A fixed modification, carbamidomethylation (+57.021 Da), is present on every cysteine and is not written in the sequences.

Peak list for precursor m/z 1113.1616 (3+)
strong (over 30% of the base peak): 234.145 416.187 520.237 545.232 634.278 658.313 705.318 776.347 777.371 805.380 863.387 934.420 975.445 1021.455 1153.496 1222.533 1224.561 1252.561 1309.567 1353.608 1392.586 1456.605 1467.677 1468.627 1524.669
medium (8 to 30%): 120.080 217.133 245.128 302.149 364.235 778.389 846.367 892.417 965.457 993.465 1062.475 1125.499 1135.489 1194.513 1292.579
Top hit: RGSDELFSTCVTNGPFIM[Oxidation]SSNSASAANGNDSK (0.99)
Mods: oxidation on M18; Formula: C135H213N41O54S2; Precursor mass error: +0.2 ppm; Bond coverage: 22 of 31; Observed mass: 3336.463 Da; Order not fixed by the main ion series: R1-D4, N13-G14, P15-I17, G28-D30, S31-K32
Ions assigned: imm(F) = 120.08, int(PF-CO) = 217.13, y2 = 234.15, int(PF) = 245.13, int(GPF) = 302.15, b4 = 416.19, y5 = 520.24, b5 = 545.23, y6 = 634.28, b6 = 658.31, y7 = 705.32, y8 = 776.35, b7 = 805.38, y9-NH3 = 846.37, y9 = 863.39, b8 = 892.42, y10 = 934.42, b9-H2O = 975.45, b9 = 993.47, y11 = 1021.46, a10 = 1125.50, y12 = 1135.49, b10 = 1153.50, y13 = 1222.53, a11 = 1224.56, b11 = 1252.56, y14 = 1309.57, b12 = 1353.61, y15 = 1456.61, b14 = 1524.67

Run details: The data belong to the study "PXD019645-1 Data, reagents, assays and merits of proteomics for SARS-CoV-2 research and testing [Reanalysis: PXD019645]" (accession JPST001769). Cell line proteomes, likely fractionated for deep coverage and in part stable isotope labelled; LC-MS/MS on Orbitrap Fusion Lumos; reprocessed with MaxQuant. The proteins had been digested by trypsin. Acquisition instrument: Orbitrap Fusion Lumos.